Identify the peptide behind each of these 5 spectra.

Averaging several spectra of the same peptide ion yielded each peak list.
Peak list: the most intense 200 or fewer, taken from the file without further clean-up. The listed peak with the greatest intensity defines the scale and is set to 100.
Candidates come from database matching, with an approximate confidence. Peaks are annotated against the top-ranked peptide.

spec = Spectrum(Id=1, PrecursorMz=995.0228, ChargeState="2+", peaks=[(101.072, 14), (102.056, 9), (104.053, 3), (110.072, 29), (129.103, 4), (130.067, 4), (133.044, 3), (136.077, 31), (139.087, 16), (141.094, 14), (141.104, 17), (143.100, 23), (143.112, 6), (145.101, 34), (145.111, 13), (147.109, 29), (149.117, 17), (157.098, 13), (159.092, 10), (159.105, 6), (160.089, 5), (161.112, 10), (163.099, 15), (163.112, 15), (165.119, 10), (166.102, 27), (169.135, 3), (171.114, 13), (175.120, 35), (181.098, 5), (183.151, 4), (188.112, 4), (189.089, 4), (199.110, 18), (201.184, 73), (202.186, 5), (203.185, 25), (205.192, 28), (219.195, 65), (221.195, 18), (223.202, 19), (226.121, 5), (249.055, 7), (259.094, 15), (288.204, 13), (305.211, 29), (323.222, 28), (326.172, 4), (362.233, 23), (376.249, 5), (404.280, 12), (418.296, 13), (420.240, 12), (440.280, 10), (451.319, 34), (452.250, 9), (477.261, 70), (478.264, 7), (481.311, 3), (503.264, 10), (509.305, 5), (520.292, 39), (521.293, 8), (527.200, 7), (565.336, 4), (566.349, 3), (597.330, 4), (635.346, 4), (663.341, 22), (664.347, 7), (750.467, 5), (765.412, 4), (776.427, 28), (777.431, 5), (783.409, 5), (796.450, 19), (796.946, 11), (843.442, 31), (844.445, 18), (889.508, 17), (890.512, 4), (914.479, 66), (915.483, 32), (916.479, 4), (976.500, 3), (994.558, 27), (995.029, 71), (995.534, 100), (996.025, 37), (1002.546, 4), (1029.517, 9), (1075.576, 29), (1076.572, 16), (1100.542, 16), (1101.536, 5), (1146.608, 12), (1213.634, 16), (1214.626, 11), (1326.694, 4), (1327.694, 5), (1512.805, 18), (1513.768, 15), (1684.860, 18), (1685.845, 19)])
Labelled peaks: 175.120 (y1 +R), 520.292 (y4 +PFT), 843.442 (y7 +PPE), 914.479 (y8 +A), 1029.517 (y9 +D), 1100.542 (y10 +A), 1213.634 (y11 +L), 1326.694 (y12 +L), 1512.805 (y13 +W), 362.233 (b1 +[iTRAQ8plex]-G), 477.261 (b2 +D), 663.341 (b3 +W), 776.427 (b4 +L), 889.508 (b5 +L), 1075.576 (b7 +AD), 1146.608 (b8 +A), 503.264 (y4-NH3), 635.346 (a3), 995.029 (prec(2+)), 102.056 (immonium E), 159.092 (immonium W), 305.211 (intact tag), 478.264 (b2 M+1), 521.293 (y4 M+1), 664.347 (b3 M+1), 777.431 (b4 M+1), 844.445 (y7 M+1), 890.512 (b5 M+1), 915.483 (y8 M+1), 916.479 (y8 M+2), 995.534 (prec(2+) M+1), 996.025 (prec(2+) M+2), 1076.572 (b7 M+1), 1101.536 (y10 M+1), 1214.626 (y11 M+1), 1327.694 (y12 M+1)
Leading candidate: [iTRAQ8plex]-GDWLLADAPPEPFTR
Conf.: very strong, 99%
Modifications: an iTRAQ 8-plex tag on the N-terminus; Formula: C85[13C]7H137N22[15N]O26; Theoretical neutral mass: 1988.0310 Da; Backbone bonds with an ion: 10 of 14

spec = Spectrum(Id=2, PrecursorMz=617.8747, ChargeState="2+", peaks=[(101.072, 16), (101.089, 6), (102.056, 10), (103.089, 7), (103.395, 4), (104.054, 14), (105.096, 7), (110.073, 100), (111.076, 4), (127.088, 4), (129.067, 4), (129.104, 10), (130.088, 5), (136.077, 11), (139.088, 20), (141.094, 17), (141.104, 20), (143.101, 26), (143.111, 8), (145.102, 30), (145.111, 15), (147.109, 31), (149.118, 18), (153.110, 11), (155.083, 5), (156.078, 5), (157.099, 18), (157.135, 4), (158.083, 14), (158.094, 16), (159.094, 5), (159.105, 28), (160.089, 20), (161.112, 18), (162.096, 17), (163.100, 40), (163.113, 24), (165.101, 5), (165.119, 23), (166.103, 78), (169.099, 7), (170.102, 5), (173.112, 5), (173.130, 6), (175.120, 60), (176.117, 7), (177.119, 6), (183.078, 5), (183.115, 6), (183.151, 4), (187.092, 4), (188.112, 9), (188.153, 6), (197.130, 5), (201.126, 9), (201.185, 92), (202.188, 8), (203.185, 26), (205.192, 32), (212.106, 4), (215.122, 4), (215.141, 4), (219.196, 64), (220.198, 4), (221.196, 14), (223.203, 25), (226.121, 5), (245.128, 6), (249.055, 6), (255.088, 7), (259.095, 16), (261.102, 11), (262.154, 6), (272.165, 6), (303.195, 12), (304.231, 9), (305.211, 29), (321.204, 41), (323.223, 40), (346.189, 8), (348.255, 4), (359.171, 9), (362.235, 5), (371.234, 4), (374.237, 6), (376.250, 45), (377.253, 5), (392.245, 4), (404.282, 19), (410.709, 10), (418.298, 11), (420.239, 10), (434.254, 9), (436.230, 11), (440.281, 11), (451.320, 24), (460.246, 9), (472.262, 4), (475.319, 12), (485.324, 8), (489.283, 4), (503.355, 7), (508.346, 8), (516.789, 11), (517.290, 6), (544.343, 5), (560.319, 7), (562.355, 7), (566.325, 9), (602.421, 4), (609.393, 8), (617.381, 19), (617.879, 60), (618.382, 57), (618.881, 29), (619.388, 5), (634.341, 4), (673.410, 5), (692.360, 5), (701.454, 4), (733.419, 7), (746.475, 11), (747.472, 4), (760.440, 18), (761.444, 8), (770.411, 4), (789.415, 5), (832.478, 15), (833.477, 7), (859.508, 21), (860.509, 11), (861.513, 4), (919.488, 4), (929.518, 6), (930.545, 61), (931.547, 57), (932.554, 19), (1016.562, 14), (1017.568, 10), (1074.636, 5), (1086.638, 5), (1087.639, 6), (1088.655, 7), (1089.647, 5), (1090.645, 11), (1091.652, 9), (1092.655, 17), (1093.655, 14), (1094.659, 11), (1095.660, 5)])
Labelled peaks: 175.120 (y1 +R), 262.154 (y2 +S), 489.283 (y4 +IN), 560.319 (y5 +A), 673.410 (y6 +L), 760.440 (y7 +S), 859.508 (y8 +V), 376.250 (b1 +[iTRAQ8plex]-A), 475.319 (b2 +V), 562.355 (b3 +S), 746.475 (b5 +LA), 158.094 (y1-NH3), 245.128 (y2-NH3), 359.171 (y3-NH3), 472.262 (y4-NH3), 544.343 (b3-H2O), 348.255 (a1), 617.879 (prec(2+)), 305.211 (intact tag), 377.253 (b1 M+1), 618.382 (prec(2+) M+1), 618.881 (prec(2+) M+2), 619.388 (prec(2+) M+3), 747.472 (b5 M+1), 761.444 (y7 M+1), 860.509 (y8 M+1), 861.513 (y8 M+2)
Leading candidate: [iTRAQ8plex]-AVSLAINSR
Conf.: strong, 90%
Modifications: an iTRAQ 8-plex tag on the N-terminus; Formula: C46[13C]7H95N16[15N]O16; Theoretical neutral mass: 1233.7348 Da; Backbone bonds with an ion: 7 of 8

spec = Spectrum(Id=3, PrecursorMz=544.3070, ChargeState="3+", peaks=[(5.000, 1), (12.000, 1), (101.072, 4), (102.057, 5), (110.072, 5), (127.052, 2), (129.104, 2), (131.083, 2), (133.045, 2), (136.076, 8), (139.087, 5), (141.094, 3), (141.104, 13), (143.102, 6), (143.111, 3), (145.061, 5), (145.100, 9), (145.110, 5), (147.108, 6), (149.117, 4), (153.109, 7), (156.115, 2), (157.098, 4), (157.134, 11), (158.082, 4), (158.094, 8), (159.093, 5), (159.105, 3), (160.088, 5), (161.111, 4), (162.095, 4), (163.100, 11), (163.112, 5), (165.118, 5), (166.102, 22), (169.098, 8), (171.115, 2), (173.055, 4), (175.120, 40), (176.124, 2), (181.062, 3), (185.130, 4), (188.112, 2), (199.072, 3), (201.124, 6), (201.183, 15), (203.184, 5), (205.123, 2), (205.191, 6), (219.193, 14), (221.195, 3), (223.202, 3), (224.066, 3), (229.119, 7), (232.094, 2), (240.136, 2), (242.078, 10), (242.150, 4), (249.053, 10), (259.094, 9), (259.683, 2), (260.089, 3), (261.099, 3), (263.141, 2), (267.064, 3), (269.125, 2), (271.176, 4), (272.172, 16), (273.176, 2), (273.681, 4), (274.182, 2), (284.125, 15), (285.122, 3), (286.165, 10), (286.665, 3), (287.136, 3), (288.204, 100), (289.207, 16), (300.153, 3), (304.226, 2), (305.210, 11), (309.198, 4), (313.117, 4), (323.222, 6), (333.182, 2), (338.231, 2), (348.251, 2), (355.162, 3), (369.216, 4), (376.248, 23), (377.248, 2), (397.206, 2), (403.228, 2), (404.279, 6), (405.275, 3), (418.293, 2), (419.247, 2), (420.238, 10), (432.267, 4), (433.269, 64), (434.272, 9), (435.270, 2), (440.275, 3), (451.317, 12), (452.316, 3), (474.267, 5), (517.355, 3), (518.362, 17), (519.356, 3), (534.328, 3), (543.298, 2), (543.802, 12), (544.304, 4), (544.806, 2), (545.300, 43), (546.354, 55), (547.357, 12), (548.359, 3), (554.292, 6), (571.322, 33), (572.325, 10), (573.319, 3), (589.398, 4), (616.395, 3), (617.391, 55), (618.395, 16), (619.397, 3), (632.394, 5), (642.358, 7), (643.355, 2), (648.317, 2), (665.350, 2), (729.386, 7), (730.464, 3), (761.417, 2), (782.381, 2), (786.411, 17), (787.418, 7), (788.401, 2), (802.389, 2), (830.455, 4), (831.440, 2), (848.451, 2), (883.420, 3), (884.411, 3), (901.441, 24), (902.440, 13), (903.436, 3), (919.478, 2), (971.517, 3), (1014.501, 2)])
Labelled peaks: 175.120 (y1 +R), 288.204 (y2 +I), 403.228 (y3 +D), 474.267 (y4 +A), 571.322 (y5 +P), 286.165 (y5(2+)), 642.358 (y6 +A), 729.386 (y7 +S), 786.411 (y8 +G), 901.441 (y9 +N[Deamidated]), 1014.501 (y10 +I), 376.248 (b1 +[iTRAQ8plex]-A), 433.269 (b2 +G), 546.354 (b3 +I), 617.391 (b4 +A), 730.464 (b5 +I), 158.094 (y1-NH3), 271.176 (y2-NH3), 229.119 (y4-NH3(2+)), 554.292 (y5-NH3), 883.420 (y9-H2O), 884.411 (y9-NH3), 348.251 (a1), 405.275 (a2), 518.362 (a3), 589.398 (a4), 544.304 (prec(3+)), 127.052 (int GS-H2O), 141.104 (int AP-CO), 145.061 (int GS), 157.134 (int IA-CO), 169.098 (int AP), 171.115 (int GI), 173.055 (int N[Deamidated]G), 185.130 (int IA), 240.136 (int APA), 242.078 (int N[Deamidated]GS-H2O), 242.150 (int GIA), 260.089 (int N[Deamidated]GS), 284.125 (int PAD), 300.153 (int AIN[Deamidated]), 355.162 (int APAD), 397.206 (int PADI), 305.210 (intact tag), 176.124 (y1 M+1), 285.122 (int PAD M+1), 286.665 (y5(2+) M+1), 289.207 (y2 M+1), 377.248 (b1 M+1), 434.272 (b2 M+1), 435.270 (b2 M+2), 547.357 (b3 M+1), 548.359 (b3 M+2), 572.325 (y5 M+1), 573.319 (y5 M+2), 618.395 (b4 M+1), 619.397 (b4 M+2), 643.355 (y6 M+1), 787.418 (y8 M+1), 902.440 (y9 M+1), 903.436 (y9 M+2)
Leading candidate: [iTRAQ8plex]-AGIAIN[Deamidated]GSAPADIR
Conf.: very strong, 99%
Modifications: an iTRAQ 8-plex tag on the N-terminus and deamidation on N6; Formula: C63[13C]7H119N20[15N]O23; Theoretical neutral mass: 1629.8993 Da; Backbone bonds with an ion: 13 of 13

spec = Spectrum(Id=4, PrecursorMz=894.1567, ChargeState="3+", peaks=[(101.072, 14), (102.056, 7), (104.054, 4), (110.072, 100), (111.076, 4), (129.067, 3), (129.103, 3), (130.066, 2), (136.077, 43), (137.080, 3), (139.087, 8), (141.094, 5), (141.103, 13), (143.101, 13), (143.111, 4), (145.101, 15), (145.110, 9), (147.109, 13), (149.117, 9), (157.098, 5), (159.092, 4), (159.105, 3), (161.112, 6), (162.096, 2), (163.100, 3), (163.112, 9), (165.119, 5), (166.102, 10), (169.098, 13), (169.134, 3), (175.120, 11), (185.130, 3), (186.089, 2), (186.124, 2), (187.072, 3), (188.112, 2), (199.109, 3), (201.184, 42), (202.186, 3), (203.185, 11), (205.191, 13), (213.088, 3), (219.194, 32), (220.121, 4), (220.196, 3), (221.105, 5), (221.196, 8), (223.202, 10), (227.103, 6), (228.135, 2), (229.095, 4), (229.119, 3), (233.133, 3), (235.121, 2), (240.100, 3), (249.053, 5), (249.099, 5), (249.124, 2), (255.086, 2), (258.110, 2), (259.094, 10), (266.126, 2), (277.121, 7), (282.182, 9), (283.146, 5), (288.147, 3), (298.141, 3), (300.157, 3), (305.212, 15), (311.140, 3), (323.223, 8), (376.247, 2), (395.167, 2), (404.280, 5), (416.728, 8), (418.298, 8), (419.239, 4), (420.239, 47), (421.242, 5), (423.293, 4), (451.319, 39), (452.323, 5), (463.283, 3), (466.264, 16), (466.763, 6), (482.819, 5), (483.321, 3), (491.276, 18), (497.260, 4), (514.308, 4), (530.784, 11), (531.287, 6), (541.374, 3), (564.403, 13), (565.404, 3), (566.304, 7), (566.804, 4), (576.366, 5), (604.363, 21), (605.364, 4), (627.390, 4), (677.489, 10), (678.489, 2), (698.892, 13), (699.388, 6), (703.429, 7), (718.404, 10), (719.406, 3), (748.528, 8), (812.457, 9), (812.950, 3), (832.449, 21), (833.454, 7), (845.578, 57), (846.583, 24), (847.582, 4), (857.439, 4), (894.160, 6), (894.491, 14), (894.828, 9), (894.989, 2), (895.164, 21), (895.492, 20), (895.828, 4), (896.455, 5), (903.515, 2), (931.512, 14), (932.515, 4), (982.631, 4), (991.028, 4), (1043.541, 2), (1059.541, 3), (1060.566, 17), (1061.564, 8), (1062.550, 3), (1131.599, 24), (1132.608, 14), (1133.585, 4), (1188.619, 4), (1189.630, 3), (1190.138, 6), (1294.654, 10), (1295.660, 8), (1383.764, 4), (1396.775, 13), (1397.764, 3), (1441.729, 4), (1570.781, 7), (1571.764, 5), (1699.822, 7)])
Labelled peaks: 451.319 (y1 +K[iTRAQ8plex]), 564.403 (y2 +L), 677.489 (y3 +L), 748.528 (y4 +A), 845.578 (y5 +P), 423.293 (y5(2+)), 982.631 (y6 +H), 420.239 (b1 +[iTRAQ8plex]-D), 491.276 (b2 +A), 604.363 (b3 +I), 718.404 (b4 +N), 832.449 (b5 +N), 931.512 (b6 +V), 1060.566 (b7 +E), 1131.599 (b8 +A), 1294.654 (b9 +Y), 1441.729 (b10 +F), 1570.781 (b11 +E), 1043.541 (b7-NH3), 463.283 (a2), 576.366 (a3), 903.515 (a6), 894.160 (prec(3+)), 141.103 (int PA-CO), 169.098 (int PA), 185.130 (int AI), 228.135 (int IN), 229.095 (int NN), 229.119 (int VE), 235.121 (int HP), 240.100 (int EQ-H2O), 249.124 (int FE-CO), 258.110 (int EQ), 266.126 (int QH), 277.121 (int FE), 282.182 (int PAL), 283.146 (int YF-CO), 300.157 (int VEA), 311.140 (int YF), 395.167 (int EQH), 419.239 (int HPAL), 101.072 (immonium Q), 102.056 (immonium E), 110.072 (immonium H), 136.077 (immonium Y), 305.212 (intact tag), 111.076 (immonium H M+1), 137.080 (immonium Y M+1), 421.242 (b1 M+1), 452.323 (y1 M+1), 565.404 (y2 M+1), 605.364 (b3 M+1), 678.489 (y3 M+1), 719.406 (b4 M+1), 833.454 (b5 M+1), 846.583 (y5 M+1), 847.582 (y5 M+2), 894.491 (prec(3+) M+1), 894.828 (prec(3+) M+2), 895.164 (prec(3+) M+3), 932.515 (b6 M+1), 1061.564 (b7 M+1), 1062.550 (b7 M+2), 1132.608 (b8 M+1), 1295.660 (b9 M+1), 1571.764 (b11 M+1)
Leading candidate: [iTRAQ8plex]-DAINNVEAYFEQHPALLK[iTRAQ8plex]
Conf.: very strong, 99%
Modifications: an iTRAQ 8-plex tag on the N-terminus and an iTRAQ 8-plex tag on K18; Formula: C108[13C]14H190N30[15N]2O35; Theoretical neutral mass: 2679.4482 Da; Backbone bonds with an ion: 17 of 17

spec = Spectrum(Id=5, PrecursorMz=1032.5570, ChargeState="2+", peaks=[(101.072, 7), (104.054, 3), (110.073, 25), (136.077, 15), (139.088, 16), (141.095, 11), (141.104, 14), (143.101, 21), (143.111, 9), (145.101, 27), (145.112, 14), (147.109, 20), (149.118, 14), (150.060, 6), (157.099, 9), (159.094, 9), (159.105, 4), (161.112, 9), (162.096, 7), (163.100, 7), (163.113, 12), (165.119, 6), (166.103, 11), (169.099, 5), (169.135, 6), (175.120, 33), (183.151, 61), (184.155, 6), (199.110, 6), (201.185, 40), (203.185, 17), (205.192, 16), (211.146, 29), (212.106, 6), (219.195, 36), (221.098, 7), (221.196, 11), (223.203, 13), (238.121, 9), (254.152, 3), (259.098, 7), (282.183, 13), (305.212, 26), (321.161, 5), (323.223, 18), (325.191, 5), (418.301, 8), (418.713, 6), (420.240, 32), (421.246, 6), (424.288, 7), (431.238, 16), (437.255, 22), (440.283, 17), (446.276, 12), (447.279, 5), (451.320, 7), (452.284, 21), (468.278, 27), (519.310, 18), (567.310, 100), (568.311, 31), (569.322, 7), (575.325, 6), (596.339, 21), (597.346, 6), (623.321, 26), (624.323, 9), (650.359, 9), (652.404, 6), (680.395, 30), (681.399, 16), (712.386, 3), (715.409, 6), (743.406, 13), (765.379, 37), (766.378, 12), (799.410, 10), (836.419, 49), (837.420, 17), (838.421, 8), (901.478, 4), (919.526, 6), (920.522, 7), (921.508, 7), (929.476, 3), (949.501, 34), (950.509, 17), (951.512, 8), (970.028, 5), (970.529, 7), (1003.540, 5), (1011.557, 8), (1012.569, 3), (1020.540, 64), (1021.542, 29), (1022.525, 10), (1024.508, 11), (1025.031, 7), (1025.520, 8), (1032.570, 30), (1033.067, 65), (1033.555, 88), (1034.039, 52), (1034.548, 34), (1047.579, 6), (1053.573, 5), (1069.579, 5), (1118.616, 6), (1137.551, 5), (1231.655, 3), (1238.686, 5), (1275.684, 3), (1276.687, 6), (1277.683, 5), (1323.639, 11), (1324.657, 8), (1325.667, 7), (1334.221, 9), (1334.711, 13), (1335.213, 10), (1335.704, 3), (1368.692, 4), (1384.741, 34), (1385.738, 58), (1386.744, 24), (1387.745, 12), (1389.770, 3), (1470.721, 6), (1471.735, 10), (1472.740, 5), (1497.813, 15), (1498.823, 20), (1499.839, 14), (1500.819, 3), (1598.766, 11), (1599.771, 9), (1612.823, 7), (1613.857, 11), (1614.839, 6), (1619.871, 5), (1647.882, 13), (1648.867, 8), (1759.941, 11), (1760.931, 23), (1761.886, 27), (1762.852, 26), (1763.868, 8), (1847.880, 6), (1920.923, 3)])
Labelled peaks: 175.120 (y1 +R), 446.276 (y4 +GLT), 575.325 (y5 +E), 712.386 (y6 +H), 799.410 (y7 +S), 1011.557 (y9 +LV), 1384.741 (y12 +PFE), 1497.813 (y13 +I), 1612.823 (y14 +D), 452.284 (b1 +[iTRAQ8plex]-F), 567.310 (b2 +D), 680.395 (b3 +I), 1053.573 (b6 +PFE), 424.288 (a1), 652.404 (a3), 1032.570 (prec(2+)), 437.255 (int LVSH), 110.073 (immonium H), 305.212 (intact tag), 447.279 (y4 M+1), 568.311 (b2 M+1), 569.322 (b2 M+2), 681.399 (b3 M+1), 1012.569 (y9 M+1), 1033.067 (prec(2+) M+1), 1033.555 (prec(2+) M+2), 1034.039 (prec(2+) M+3), 1498.823 (y13 M+1), 1499.839 (y13 M+2), 1500.819 (y13 M+3)
Leading candidate: [iTRAQ8plex]-FDIPFELVSHEGLTR
Conf.: very strong, 99%
Modifications: an iTRAQ 8-plex tag on the N-terminus; Formula: C88[13C]7H146N23[15N]O27; Theoretical neutral mass: 2063.0994 Da; Backbone bonds with an ion: 9 of 14

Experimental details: organism=Escherichia coli. The method of fragmentation was HCD.